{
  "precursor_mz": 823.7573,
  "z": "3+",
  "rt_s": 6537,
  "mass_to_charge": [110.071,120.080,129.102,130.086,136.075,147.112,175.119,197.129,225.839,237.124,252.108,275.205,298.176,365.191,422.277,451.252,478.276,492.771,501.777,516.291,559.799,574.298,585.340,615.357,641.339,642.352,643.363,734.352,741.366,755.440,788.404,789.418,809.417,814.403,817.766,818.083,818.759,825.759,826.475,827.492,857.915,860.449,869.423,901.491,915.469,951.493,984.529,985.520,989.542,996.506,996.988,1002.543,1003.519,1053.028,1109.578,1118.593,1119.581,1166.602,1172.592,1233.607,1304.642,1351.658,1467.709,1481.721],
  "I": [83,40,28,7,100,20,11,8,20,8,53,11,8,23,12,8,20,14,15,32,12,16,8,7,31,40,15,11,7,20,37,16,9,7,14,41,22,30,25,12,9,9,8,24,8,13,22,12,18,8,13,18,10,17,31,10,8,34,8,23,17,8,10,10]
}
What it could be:
#1 HNILYFLTYADEYAIGYFKK 0.90
Mods: none
Formula: C121H169N25O31
Calculated monoisotopic mass: 2468.2416 Da
Mass error: +3.4 ppm
Matched intensity: 76%
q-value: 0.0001
Source protein: Histone acetyltransferase KAT2A (KAT2A, Q92830)
Position in protein: 605-624
Protein's organism: Homo sapiens
Precursor neutral mass: 2468.250 Da
Residues whose order the peaks leave open: none
Fragment annotation: {"y1 +K": 147.11, "y2 +K": 275.21, "y3 +F": 422.28, "y4 +Y": 585.34, "y5 +G": 642.35, "y6 +I": 755.44, "y7 +A": 826.48, "y8 +Y": 989.54, "y9 +E": 1118.59, "y9^2": 559.80, "y10 +D": 1233.61, "y11 +A": 1304.64, "y12 +Y": 1467.71, "y12^2": 734.35, "y16^2": 996.51, "y17^2 +L": 1053.03, "y18^2 +I": 1109.58, "y19^2 +N": 1166.60, "b2 +HN": 252.11, "b3 +I": 365.19, "b4 +L": 478.28, "b5 +Y": 641.34, "b6 +F": 788.40, "b7 +L": 901.49, "b7^2": 451.25, "b8 +T": 1002.54, "b8^2": 501.78, "b11 +YAD": 1351.66, "b14^2 +EYA": 857.92, "y1-H2O": 129.10, "y1-NH3": 130.09, "b8-H2O": 984.53, "b8-NH3": 985.52, "b8-H2O^2": 492.77, "b9-H2O^2": 574.30, "precursor-H2O^3": 817.77, "precursor-NH3^3": 818.08, "H immonium": 110.07, "F immonium": 120.08, "Y immonium": 136.08}

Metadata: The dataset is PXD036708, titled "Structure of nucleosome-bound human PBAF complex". The origin of the sample is Homo sapiens. Protein digestion was performed with trypsin. Instrument = Q Exactive; fragmentation = HCD.